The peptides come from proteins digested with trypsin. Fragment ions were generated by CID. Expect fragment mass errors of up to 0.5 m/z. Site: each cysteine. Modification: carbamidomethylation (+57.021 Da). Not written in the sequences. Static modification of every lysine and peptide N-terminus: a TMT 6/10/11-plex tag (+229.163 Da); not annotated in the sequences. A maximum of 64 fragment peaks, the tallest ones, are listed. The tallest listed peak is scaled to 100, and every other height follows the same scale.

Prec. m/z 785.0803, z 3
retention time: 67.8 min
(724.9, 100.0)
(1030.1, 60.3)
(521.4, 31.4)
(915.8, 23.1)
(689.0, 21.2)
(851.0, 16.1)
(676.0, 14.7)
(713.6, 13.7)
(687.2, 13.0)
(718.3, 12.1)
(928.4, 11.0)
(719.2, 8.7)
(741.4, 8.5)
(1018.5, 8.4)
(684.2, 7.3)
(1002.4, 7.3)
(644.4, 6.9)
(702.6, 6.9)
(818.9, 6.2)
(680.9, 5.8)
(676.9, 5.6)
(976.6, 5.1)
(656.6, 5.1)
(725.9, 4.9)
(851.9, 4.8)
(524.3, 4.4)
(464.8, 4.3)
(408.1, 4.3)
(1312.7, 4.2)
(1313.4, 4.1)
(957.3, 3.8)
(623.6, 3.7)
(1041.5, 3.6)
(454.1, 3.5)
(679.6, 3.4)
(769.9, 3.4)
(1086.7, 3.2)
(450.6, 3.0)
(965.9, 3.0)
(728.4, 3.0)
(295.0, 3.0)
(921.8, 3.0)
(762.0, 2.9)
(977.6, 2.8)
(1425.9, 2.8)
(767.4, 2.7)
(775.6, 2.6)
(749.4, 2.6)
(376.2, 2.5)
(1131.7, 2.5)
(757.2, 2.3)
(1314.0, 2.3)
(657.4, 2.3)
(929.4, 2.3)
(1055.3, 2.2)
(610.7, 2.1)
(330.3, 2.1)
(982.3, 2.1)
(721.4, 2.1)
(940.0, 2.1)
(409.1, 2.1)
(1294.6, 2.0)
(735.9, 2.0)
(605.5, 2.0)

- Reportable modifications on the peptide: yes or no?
  None to report.

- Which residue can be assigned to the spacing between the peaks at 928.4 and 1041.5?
  The interval measures 113.1 and matches leucine or isoleucine (L/I), residue mass 113.1.

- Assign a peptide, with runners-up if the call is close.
  SGGASEPLLPHQPSLETQLY
ID confidence: firm

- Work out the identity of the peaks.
  - 521.4: b9++
- 524.3: y4
- 702.6: b12++
- 713.6: y12++
- 718.3: b6
- 749.4: y6-NH3
- 769.9: y13++
- 851.0: b15++
- 915.8: b16++
- 928.4: b8
- 929.4: b8 isotope
- 1030.1: b18++
- 1041.5: b9
- 1086.7: b19++
- 1312.7: y11

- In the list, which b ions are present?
  b6, b8, b9, b12, b15, b16, b18 and b19.

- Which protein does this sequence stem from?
  Band 3 anion transport protein (Slc4a1, P04919, Mus musculus), residues 195 to 214.